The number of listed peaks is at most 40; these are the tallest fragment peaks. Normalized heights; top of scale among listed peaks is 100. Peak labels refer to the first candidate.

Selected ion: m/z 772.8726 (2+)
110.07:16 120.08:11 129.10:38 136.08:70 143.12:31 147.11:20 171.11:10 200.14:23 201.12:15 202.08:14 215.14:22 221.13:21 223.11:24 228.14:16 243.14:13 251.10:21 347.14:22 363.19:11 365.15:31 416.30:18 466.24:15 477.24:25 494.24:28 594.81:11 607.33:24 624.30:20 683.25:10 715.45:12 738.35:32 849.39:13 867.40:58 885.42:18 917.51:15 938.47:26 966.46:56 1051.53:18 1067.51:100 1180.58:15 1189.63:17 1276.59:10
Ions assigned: 147.11 is y_1, 363.19 is y_3, 624.30 is y_5, 738.35 is y_6, 867.40 is y_7, 966.46 is y_8, 1067.51 is y_9, 1180.58 is y_10, 251.10 is b_2, 365.15 is b_3, 129.10 is y_1-H2O, 347.14 is b_3-H2O, 223.11 is a_2, 200.14 is internal NL-CO, 201.12 is internal TV, 202.08 is internal SN, 215.14 is internal LT, 228.14 is internal NL, 120.08 is imm F, 136.08 is imm Y
Likeliest peptide: YSNLTVENFNSEK [99%]
Molecular formula: C67H101N17O25 | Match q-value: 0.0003 | Neutral mass: 1543.731 Da | Stretches of unproven order: Y1-S2, F9-N10, S11-E12

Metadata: Enzyme: trypsin. Recorded with HCD fragmentation (instrument: Orbitrap Fusion Lumos).